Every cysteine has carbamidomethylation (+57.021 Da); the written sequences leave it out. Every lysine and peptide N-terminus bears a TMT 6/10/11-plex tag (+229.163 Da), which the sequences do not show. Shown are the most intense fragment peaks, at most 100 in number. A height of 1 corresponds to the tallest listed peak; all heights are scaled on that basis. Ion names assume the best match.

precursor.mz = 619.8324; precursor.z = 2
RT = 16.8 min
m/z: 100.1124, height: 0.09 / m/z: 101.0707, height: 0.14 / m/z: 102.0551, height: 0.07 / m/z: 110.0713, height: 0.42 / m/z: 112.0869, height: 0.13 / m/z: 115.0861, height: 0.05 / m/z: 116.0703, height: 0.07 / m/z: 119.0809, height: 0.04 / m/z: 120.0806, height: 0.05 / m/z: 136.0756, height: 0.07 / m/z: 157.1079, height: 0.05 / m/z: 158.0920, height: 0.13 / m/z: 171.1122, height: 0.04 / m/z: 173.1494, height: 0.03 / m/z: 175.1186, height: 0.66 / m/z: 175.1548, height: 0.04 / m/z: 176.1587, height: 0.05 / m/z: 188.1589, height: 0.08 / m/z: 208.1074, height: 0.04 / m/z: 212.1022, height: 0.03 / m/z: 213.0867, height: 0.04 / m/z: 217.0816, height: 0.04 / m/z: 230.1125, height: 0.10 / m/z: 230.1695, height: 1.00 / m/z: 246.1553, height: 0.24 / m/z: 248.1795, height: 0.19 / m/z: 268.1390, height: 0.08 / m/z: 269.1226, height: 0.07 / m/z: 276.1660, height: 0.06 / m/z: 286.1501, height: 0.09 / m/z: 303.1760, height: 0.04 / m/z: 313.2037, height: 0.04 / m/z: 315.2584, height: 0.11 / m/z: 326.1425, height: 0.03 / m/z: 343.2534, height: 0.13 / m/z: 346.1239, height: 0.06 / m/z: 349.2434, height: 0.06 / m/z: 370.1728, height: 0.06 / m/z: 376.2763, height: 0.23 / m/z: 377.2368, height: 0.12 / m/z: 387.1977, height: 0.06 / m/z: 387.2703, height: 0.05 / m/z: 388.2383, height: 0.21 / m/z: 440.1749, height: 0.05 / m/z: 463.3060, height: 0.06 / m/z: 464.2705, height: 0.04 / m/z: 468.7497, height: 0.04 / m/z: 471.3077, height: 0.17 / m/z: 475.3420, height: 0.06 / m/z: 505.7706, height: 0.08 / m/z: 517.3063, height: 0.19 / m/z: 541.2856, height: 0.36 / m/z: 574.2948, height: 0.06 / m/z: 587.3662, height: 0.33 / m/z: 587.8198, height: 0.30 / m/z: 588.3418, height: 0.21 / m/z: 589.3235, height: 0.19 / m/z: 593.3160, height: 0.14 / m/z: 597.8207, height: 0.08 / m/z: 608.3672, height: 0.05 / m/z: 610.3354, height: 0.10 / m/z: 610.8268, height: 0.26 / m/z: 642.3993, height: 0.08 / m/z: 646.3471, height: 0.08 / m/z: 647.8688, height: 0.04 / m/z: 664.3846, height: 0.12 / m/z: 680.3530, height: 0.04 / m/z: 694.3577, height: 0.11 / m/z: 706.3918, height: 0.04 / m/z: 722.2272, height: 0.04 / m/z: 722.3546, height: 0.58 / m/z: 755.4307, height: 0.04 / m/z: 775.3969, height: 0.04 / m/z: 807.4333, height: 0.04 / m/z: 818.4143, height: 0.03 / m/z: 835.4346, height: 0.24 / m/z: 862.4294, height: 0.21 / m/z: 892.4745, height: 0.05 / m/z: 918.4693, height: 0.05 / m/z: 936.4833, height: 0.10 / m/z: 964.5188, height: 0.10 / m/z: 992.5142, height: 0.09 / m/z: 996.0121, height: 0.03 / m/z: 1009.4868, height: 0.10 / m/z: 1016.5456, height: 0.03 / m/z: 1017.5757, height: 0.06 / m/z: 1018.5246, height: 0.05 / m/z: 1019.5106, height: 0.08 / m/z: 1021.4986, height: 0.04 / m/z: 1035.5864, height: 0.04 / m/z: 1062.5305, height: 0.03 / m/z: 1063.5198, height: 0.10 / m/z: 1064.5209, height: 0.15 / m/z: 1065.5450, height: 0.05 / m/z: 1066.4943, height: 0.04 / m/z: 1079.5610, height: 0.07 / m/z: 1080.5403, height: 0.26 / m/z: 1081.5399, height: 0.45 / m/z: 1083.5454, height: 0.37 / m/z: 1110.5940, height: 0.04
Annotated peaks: 175.1186 -> y1 +R, 303.1760 -> y2 +Q, 517.3063 -> y4 +IT, 646.3471 -> y5 +E, 775.3969 -> y6 +E, 862.4294 -> y7 +S, 377.2368 -> b1 +F, 464.2705 -> b2 +S, 593.3160 -> b3 +E, 722.3546 -> b4 +E, 835.4346 -> b5 +I, 936.4833 -> b6 +T, 157.1079 -> y1-H2O, 158.0920 -> y1-NH3, 286.1501 -> y2-NH3, 387.1977 -> y3-NH3, 918.4693 -> b6-H2O, 349.2434 -> a1, 694.3577 -> a4, 610.8268 -> precursor-H2O++, 346.1239 -> internal SEE, 101.0707 -> immonium Q, 102.0551 -> immonium E, 112.0869 -> immonium R-NH3, 120.0806 -> immonium F, 230.1695 -> whole tag
Suggested sequence: FSEEITQR (prob. 0.99)
Chemical formula: C51[13C]4H88N13[15N]O18
Precursor error: -0.2 ppm
Matched intensity: 38%
Backbone bonds with an ion: 7 of 7
Protein: Vacuolar protein-sorting-associated protein 36 (VPS36, A0A8V0XGX8)
Position in protein: 122-129

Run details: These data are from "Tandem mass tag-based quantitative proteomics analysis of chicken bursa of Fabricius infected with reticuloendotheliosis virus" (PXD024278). Organism of origin: Gallus gallus. The sample: strain: specific-pathogen-free chicken; material: bursa of Fabricius; fraction: 5. Proteolysis was carried out with trypsin. Fragmentation was carried out by HCD, with Q Exactive Plus as the instrument.